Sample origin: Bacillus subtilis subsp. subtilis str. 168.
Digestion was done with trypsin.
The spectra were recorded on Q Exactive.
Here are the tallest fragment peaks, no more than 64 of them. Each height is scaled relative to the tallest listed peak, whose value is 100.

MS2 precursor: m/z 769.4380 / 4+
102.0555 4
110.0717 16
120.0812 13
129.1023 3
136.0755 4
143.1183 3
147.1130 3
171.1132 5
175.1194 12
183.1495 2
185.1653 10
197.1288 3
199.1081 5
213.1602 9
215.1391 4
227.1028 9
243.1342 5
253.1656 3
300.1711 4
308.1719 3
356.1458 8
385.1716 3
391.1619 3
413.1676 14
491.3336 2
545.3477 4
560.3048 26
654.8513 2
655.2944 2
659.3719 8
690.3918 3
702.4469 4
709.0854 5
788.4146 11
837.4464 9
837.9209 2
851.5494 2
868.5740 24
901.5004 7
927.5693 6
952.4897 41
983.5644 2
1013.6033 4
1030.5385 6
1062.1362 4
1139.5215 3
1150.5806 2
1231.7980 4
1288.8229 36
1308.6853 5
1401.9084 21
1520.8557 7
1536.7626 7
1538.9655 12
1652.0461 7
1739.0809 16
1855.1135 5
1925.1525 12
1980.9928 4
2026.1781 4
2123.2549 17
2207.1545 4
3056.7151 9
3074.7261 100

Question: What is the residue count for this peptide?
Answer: It contains 27 residues.

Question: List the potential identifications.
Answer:
- IRLYSGFDPTADSLHIGHLLPILTLRR - firm, 99%

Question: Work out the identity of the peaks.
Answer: p (3074.7261), b_8 (952.4897), y_11 (1288.8229), y_7 (868.5740), y_12 (1401.9084), y_19 (2123.2549), H immonium (110.0717), y_15 (1739.0809), F immonium (120.0812), y_17 (1925.1525), y_13 (1538.9655), y_1 (175.1194), b_14 (1536.7626), y_14 (1652.0461), y_16++ (927.5693), internal IG (171.1132), internal PT (199.1081), b_20 (2207.1545), Y immonium (136.0755), y_10 (1231.7980), y_18 (2026.1781), b_18 (1980.9928), y_19++ (1062.1362), y_4 (545.3477), y_18++ (1013.6033), internal LT (215.1391), internal DPTA (385.1716), b_6 (690.3918), b_2-NH3 (253.1656), internal IG-CO (143.1183), internal HIG (308.1719), internal LT-H2O (197.1288), b_10 (1150.5806), y_8++ (491.3336), y_7-NH3 (851.5494)

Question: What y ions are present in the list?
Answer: y1, y4, y7, y8, y10, y11, y12, y13, y14, y15, y16, y17, y18 and y19.

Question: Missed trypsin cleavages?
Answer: 2, located after R2 and R26.

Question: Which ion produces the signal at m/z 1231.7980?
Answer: The ion observed at m/z 1231.7980 is y_10. It represents the last 10 residues (HLLPILTLRR), charge 1+.

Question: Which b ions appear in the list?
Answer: b6, b8, b10, b14, b18 and b20.